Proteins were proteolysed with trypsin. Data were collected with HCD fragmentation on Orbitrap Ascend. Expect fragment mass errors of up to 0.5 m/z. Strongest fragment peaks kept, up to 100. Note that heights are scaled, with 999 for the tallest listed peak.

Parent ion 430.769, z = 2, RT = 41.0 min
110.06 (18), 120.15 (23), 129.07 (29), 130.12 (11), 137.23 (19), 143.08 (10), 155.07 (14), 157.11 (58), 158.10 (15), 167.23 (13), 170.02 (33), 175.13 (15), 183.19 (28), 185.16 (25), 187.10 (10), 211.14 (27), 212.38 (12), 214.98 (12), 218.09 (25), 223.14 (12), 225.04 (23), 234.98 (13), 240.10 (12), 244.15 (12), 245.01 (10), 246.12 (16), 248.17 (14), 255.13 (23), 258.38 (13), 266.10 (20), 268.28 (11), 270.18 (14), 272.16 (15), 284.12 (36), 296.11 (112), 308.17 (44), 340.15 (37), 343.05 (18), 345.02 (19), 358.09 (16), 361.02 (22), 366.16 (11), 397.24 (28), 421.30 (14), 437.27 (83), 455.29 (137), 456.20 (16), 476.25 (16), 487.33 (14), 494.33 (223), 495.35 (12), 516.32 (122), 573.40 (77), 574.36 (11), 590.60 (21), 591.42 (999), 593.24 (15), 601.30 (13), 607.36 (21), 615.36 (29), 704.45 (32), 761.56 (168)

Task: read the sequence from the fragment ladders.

Precursor m/z = 430.769, charge = 2+, neutral mass = 859.523 Da.

y series, C-terminal residue first, counted from water plus a proton (19.018):
y2 284.12: +265.10 = tentatively H + K/Q, order unknown
y3 397.24: +113.12 = L/I
y4 494.33: +97.09 = P
y5 591.42: +97.09 = P
y6 704.45: +113.03 = L/I
y7 761.56: +57.11 = G
Remaining mass between the last y ion and MH+: 98.97 = V

Result: VGLPPL[265.10 Da], incomplete where a mass is shown. L = Leu or Ile.

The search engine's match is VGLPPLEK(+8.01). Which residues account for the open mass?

EK(+8.01) accounts for the 265.10 gap (calc. 265.152).
Total: 859.526 Da calculated, 859.523 Da from the precursor.

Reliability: 99%
Fragment matches: 129.07: a2 | 157.11: b2 | 284.12: y2 | 296.11: y5++ | 397.24: y3 | 494.33: y4 | 495.35: y4 13C | 573.40: y5-H2O | 591.42: y5 | 704.45: y6 | 761.56: y7